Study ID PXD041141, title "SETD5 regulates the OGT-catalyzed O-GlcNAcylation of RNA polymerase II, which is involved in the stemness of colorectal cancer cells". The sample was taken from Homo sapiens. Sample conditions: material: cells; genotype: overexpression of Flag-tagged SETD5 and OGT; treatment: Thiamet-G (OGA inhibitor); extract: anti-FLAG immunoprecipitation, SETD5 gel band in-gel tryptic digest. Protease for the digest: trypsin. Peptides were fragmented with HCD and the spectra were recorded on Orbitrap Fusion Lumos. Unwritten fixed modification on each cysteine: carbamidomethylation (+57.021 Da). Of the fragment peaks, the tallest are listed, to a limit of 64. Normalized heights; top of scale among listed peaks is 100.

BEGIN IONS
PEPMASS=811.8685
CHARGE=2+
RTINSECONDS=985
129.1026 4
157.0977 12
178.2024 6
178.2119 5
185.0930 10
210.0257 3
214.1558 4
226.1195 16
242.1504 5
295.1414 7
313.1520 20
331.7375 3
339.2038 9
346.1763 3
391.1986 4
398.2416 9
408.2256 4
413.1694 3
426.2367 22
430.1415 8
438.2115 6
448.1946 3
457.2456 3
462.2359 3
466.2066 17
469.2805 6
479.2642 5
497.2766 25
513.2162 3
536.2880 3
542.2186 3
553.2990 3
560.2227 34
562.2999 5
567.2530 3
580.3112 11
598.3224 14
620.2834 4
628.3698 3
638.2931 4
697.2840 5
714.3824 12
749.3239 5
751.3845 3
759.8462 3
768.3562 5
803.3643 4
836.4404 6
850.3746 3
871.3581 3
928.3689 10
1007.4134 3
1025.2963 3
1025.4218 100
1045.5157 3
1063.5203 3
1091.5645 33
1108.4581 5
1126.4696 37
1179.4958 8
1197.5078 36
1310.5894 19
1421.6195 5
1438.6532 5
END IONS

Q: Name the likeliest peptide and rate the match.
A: SPQLATPGSSHPGEEE (prob. 0.99)

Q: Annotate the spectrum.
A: {"a2": 157.0977, "b2": 185.0930, "internal QL-CO": 214.1558, "internal PQ": 226.1195, "internal QL": 242.1504, "b3-H2O": 295.1414, "b3": 313.1520, "internal PQL": 339.2038, "a4": 398.2416, "b4-H2O": 408.2256, "internal PGEE": 413.1694, "b4": 426.2367, "internal PGSSH": 466.2066, "a5": 469.2805, "b5-H2O": 479.2642, "b5": 497.2766, "y10^2+": 513.2162, "y5": 560.2227, "b6-H2O": 580.3112, "b6": 598.3224, "y6": 697.2840, "y15-NH3^2+": 759.8462, "y15^2+": 768.3562, "precursor-NH3^2+": 803.3643, "y9": 928.3689, "y10-H2O": 1007.4134, "y10": 1025.4218, "b11-H2O": 1045.5157, "b11": 1063.5203, "y11-H2O": 1108.4581, "y11": 1126.4696, "y12-H2O": 1179.4958, "y12": 1197.5078, "y13": 1310.5894, "y14-NH3": 1421.6195, "y14": 1438.6532}